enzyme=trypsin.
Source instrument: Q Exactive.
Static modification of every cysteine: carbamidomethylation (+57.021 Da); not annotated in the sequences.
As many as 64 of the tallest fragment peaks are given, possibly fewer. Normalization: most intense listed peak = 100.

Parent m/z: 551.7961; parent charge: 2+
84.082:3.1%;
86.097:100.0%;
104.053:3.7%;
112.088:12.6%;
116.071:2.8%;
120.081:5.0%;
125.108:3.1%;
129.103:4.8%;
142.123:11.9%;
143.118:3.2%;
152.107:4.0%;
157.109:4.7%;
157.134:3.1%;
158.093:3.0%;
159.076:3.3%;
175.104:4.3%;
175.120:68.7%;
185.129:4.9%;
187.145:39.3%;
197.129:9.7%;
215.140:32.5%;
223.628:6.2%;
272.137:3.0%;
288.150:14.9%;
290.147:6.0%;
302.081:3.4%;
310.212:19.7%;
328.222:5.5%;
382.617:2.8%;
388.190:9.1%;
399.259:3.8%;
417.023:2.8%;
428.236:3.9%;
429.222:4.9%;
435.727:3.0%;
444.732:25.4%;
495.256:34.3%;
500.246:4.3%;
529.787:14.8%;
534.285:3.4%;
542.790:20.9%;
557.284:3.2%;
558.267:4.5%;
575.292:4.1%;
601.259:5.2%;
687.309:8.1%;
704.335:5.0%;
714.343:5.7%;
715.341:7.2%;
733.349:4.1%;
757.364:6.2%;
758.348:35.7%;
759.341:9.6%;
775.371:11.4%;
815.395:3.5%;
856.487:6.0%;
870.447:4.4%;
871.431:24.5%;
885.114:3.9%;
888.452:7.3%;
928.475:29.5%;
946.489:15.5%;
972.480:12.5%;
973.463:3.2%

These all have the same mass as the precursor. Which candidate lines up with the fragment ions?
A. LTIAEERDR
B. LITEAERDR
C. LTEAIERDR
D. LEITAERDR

A. b and y ions with a match: 14 for A, 9 for B, 9 for C and 6 for D.

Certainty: confident, 99%
Labelled peaks:
86.097 imm(L/I)
175.120 y1
187.145 a2
758.348 y6-17
495.256 y8(2+)
215.140 b2
928.475 b8
444.732 y7(2+)
871.431 y7-17
542.790 prec-18(2+)
310.212 b3-18
288.150 y4(2+)
112.088 imm(R-17)
972.480 y8-17
775.371 y6
197.129 b2-18
388.190 y6(2+)
687.309 y5-17
888.452 y7
757.364 y6-18
290.147 y2
328.222 b3
704.335 y5
185.129 internal-IA
429.222 y3-17
157.109 y1-18
558.267 y4-17
870.447 y7-18
575.292 y4
428.236 y3-18
399.259 b4
557.284 y4-18
157.134 internal-IA-28
158.093 y1-17
272.137 y2-18
435.727 y7-18(2+)